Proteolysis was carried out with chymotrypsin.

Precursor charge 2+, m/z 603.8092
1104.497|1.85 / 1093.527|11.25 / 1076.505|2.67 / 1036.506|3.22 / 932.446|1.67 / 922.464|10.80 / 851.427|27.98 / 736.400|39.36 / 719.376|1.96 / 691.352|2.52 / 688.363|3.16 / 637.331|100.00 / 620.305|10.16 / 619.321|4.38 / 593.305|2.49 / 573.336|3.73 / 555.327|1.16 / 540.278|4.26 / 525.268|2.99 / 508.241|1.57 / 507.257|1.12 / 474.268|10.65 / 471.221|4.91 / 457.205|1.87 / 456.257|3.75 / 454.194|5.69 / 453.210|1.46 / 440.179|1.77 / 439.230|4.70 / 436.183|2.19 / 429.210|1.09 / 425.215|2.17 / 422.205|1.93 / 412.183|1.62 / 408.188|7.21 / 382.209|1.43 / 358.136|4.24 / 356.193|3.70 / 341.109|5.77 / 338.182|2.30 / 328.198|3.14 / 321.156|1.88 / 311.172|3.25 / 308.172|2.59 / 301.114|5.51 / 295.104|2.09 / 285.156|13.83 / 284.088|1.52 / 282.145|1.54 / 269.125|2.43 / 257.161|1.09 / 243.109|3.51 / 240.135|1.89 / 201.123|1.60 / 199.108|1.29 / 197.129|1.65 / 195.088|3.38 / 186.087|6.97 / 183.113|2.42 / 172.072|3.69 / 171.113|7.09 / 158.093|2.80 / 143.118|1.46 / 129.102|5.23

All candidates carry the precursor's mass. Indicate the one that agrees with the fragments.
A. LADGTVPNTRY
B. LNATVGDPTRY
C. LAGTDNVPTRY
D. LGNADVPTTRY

D, that is, LGNADVPTTRY. b and y ions that find a matching peak: 3 for A, 3 for B, 3 for C and 13 for D.

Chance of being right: 0.99
Annotated peaks:
338.182 → y2+
439.230 → y3+
540.278 → y4+
637.331 → y5+
736.400 → y6+
851.427 → y7+
922.464 → y8+
1036.506 → y9+
1093.527 → y10+
171.113 → b2+
285.156 → b3+
356.193 → b4+
471.221 → b5+
321.156 → y2-NH3+
422.205 → y3-NH3+
619.321 → y5-H2O+
620.305 → y5-NH3+
719.376 → y6-NH3+
1076.505 → y10-NH3+
453.210 → b5-H2O+
454.194 → b5-NH3+
143.118 → a2+
257.161 → a3+
328.198 → a4+
158.093 → int NA-CO
172.072 → int GN
186.087 → int NA
197.129 → int VP
199.108 → int PT
243.109 → int GNA
301.114 → int NAD
358.136 → int GNAD
456.257 → int PTTR